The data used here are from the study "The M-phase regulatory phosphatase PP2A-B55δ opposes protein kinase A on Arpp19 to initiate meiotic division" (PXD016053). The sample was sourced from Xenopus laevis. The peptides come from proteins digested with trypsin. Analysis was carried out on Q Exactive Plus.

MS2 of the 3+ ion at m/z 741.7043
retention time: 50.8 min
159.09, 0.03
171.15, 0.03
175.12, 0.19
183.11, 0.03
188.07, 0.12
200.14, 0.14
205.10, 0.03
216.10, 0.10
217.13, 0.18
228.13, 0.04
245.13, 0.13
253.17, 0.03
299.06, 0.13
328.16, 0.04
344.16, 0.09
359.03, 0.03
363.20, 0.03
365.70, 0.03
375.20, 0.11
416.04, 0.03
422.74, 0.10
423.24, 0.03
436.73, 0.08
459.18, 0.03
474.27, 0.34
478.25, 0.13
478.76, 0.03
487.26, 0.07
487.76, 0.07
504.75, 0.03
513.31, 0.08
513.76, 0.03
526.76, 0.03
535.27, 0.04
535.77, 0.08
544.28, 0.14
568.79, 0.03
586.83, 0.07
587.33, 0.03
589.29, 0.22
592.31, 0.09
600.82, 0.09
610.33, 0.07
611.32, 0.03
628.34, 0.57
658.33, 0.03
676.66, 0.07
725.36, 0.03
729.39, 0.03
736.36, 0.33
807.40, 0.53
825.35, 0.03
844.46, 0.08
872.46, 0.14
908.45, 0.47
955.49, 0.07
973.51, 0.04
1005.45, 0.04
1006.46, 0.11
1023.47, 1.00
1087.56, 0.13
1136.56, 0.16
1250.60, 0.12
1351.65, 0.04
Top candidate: LRKDDPFTNLN[Deamidated]TAFDVAER
Probability correct: 99%
Alternatives: none in contention
Mods: deamidation on N11 | Elemental formula: C97H151N27O33 | Calculated mass: 2222.0968 Da | Precursor error: -2.6 ppm | Cleavages seen: 14 of 18 | Observed mass: 2222.091 Da
Fragment matches: 175.12: y1, 200.14: NL-CO internal, 216.10: TN internal, 217.13: PF-CO internal, 228.13: NL internal, 245.13: PF internal, 253.17: b2-NH3, 363.20: b6 2+, 375.20: y3, 436.73: b7 2+, 474.27: y4, 478.25: b8-H2O 2+, 487.26: b8 2+, 487.76: b8 2+ 13C, 513.31: b4, 535.27: b9-H2O 2+, 535.77: b9-NH3 2+, 544.28: b9 2+, 568.79: y10 2+, 589.29: y5, 592.31: b10-NH3 2+, 600.82: b10 2+, 610.33: b5-H2O, 611.32: b5-NH3, 628.34: b5, 658.33: b11 2+, 736.36: y6, 807.40: y7, 844.46: a7, 872.46: b7, 908.45: y8, 955.49: b8-H2O, 973.51: b8, 1023.47: y9, 1087.56: b9, 1136.56: y10, 1250.60: y11, 1351.65: y12